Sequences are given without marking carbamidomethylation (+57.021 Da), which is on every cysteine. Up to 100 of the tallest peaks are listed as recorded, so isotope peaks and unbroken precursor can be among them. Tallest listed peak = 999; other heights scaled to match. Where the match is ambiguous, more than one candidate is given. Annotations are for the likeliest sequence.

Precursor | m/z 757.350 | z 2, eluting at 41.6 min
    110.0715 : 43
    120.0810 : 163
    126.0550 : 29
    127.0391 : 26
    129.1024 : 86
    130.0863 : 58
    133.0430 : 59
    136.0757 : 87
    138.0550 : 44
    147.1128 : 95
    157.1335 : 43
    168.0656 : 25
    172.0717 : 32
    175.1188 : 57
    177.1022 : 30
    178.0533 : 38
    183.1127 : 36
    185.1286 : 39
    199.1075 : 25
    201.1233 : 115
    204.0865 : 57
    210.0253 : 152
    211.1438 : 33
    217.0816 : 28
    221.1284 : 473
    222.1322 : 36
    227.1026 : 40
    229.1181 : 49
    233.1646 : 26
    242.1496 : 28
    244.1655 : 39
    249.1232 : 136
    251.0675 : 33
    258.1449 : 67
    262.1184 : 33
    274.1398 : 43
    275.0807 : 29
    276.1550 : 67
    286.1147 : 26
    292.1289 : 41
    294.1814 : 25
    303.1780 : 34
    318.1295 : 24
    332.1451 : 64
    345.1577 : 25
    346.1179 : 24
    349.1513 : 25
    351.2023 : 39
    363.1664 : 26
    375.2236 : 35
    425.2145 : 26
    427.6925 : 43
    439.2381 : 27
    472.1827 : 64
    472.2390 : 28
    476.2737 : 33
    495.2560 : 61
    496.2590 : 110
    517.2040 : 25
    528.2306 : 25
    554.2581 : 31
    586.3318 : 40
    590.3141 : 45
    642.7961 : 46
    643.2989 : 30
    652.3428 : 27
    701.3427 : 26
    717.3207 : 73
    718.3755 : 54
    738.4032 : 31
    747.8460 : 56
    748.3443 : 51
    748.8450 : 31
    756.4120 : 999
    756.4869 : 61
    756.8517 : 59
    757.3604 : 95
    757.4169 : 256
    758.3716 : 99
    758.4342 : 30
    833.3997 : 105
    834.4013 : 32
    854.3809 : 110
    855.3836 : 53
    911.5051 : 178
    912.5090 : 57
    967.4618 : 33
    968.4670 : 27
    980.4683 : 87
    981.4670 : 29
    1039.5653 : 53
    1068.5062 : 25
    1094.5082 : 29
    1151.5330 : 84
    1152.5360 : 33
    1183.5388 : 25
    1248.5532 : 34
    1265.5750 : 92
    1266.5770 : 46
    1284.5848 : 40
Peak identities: [(147.1128, "y(1) +K"), (276.1550, "y(2) +E"), (375.2236, "y(3) +V"), (476.2737, "y(4) +T"), (590.3141, "y(5) +N"), (718.3755, "y(6) +Q"), (833.3997, "y(7) +D"), (980.4683, "y(8) +F"), (1094.5082, "y(9) +N"), (1151.5330, "y(10) +G"), (1265.5750, "y(11) +N"), (249.1232, "b(2) +TF"), (363.1664, "b(3) +N"), (129.1024, "y(1)-H2O"), (130.0863, "y(1)-NH3"), (258.1449, "y(2)-H2O"), (701.3427, "y(6)-NH3"), (1248.5532, "y(11)-NH3"), (345.1577, "b(3)-H2O"), (517.2040, "b(5)-NH3"), (221.1284, "a(2)"), (286.1147, "int NGN"), (120.0810, "immonium F"), (222.1322, "a(2) isotope"), (834.4013, "y(7) isotope"), (981.4670, "y(8) isotope"), (1152.5360, "y(10) isotope"), (1266.5770, "y(11) isotope")]
Plausible peptides:
1) TFNGNFDQNTVEK	secure, 99%
Modified residues: none; Monoisotopic mass: 1512.6845 Da; Share of listed intensity explained: 31%; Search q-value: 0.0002; Neutral mass: 1512.685 Da

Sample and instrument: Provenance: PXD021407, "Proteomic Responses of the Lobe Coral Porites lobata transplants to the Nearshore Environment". Sample species: Porites lobata. Coral host S9 fraction in 6 M urea, centrifuged to remove zooxanthellae; reduced, alkylated, trypsin-digested; nanoLC C18 (5-35% acetonitrile, 90 min) on Q Exactive, top-20 DDA, triplicate injections, QC every 5th injection. Experimental condition: material: coral fragment; extract: host S9 post-mitochondrial protein fraction, tryptic digest. Digestion protease: trypsin. Fragment spectra were generated by HCD and measured on Q Exactive.